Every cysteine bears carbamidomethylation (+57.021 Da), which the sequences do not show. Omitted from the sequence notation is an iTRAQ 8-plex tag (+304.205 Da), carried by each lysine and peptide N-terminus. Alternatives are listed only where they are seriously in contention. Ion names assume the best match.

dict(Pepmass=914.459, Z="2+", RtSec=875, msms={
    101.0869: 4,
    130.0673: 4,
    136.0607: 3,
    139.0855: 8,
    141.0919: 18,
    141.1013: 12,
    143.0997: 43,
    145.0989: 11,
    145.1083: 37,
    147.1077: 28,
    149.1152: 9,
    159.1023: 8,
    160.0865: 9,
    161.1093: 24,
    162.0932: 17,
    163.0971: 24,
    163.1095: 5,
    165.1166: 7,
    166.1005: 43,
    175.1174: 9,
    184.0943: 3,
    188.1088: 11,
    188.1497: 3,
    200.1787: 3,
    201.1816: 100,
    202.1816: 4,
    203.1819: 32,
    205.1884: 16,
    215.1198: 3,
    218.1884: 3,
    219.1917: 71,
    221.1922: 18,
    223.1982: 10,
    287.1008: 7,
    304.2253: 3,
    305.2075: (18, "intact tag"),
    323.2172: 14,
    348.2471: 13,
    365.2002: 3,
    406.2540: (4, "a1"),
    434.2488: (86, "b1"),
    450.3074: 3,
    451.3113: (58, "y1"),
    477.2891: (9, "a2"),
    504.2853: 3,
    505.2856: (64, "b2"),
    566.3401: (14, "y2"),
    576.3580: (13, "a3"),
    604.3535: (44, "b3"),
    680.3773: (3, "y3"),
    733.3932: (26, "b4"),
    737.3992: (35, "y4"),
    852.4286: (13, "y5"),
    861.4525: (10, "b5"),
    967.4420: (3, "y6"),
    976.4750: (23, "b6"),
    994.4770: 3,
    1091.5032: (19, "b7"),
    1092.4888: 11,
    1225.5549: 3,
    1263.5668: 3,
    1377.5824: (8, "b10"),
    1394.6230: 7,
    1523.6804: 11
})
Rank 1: EAVEQDN(deam)GNDK
Reliability: 99%
Modified residues: deamidation on N7
Calculated mass: 1826.9108 Da
Intensity explained: 40%
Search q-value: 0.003
Neutral mass: 1826.903 Da

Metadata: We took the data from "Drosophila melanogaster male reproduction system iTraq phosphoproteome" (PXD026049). Species of origin: Drosophila melanogaster. Recorded for this sample: material: male reproductive system (testis, accessory gland, ejaculatory duct, ejaculatory bulb); extract: TiO2 phosphopeptide enrichment; mixed conditions: Wolbachia wMel-infected and uninfected males, 3 replicates each. The protease here was trypsin. Spectra from Q Exactive HF, fragmentation method HCD.